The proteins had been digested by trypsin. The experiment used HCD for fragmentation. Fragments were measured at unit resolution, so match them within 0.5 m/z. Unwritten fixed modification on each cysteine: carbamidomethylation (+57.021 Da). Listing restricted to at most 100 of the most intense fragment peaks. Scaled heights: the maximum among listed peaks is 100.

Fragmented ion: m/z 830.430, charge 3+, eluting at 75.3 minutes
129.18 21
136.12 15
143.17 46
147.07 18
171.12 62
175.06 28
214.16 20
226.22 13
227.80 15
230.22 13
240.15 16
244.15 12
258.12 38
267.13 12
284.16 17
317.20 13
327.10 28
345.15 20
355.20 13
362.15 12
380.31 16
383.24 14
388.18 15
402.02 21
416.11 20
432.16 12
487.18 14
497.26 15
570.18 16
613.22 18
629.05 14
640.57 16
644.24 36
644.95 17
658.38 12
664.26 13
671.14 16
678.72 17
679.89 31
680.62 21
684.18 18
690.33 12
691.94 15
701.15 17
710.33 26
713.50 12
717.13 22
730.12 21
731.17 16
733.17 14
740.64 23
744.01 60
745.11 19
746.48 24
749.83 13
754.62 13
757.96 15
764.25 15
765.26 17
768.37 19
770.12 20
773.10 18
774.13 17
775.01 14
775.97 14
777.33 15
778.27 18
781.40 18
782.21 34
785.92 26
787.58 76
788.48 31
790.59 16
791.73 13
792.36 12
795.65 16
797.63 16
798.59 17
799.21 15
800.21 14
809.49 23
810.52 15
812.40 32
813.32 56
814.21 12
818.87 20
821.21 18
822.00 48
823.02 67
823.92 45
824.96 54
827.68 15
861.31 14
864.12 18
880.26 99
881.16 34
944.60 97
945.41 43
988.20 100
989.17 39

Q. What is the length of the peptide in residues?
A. The peptide has 24 residues.

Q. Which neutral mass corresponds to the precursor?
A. The neutral mass is 2488.268 Da, from (m/z − 1.00728) × 3.

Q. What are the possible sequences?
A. VASSGLSENASQAPARPLSTNLYR (prob. 0.99)

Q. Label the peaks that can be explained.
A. 175.06 y1; 679.89 y12^2; 744.01 y13^2; 787.58 y14^2; 823.02 y15^2; 880.26 y16^2; 944.60 y17^2; 988.20 y18^2; 171.12 b2; 258.12 b3; 345.15 b4; 812.40 b17^2; 240.15 b3-H2O; 327.10 b4-H2O; 497.26 b6-H2O; 143.17 a2; 230.22 a3; 136.12 immonium Y

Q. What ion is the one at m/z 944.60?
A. m/z 944.60 is y17^2: the last 17 residues (ENASQAPARPLSTNLYR), charge 2+.